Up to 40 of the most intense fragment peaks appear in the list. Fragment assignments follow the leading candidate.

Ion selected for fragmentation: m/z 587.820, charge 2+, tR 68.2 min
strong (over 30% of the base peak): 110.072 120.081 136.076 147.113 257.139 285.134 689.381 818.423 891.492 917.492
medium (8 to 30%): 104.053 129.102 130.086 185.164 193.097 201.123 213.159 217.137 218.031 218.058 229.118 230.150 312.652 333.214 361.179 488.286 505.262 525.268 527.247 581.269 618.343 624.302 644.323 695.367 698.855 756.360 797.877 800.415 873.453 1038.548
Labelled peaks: [(147.113, "y(1) +K"), (333.214, "y(3) +SV"), (505.262, "y(5) +GD"), (618.343, "y(6) +L"), (689.381, "y(7) +A"), (818.423, "y(8) +E"), (917.492, "y(9) +V"), (129.102, "y(1)-18"), (130.086, "y(1)-17"), (800.415, "y(8)-18"), (230.150, "a(3)")]
Matches: {"SGIVEALGDSVK": "high, 99%"}
Molecular formula: C50H87N13O19 | Theoretical neutral mass: 1173.6241 Da | Intensity explained: 30% | Backbone bonds with an ion: 7 of 11 | Neutral mass: 1173.625 Da | Residues whose order the peaks leave open: S1-I3, G8-D9, S10-V11

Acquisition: Taxonomy: Mus musculus. Label-free total protein approach proteomics comparing young (1 month) and aged (22 month) mouse brains. Hippocampus, frontal cortex and cerebellum from five animals per age group were analysed to assess age-related changes in energy metabolism and neurotransmission proteins. The sample: strain: C57BL/10J; extract: SDS lysate, MED FASP LysC and trypsin digest. The digestion used trypsin. Instrument: Q Exactive HF (fragmentation by HCD).